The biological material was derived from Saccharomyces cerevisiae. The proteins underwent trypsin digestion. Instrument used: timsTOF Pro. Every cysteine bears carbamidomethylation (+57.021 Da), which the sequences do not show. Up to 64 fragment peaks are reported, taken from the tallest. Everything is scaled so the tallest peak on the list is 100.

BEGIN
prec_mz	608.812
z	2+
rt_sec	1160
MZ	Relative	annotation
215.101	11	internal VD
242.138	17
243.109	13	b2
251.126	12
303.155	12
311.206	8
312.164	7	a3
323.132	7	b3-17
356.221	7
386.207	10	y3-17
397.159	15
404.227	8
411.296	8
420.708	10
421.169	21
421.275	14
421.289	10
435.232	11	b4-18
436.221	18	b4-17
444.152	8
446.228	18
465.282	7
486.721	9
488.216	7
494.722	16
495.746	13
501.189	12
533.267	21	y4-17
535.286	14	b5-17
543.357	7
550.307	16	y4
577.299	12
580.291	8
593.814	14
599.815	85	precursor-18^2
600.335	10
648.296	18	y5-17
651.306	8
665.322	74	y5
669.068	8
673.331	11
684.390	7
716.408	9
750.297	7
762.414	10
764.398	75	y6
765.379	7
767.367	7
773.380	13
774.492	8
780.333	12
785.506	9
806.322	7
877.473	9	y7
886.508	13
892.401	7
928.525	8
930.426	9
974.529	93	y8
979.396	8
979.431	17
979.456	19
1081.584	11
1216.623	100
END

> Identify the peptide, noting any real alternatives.
QNPLVDFVER (probable, 90%)

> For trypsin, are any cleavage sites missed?
None.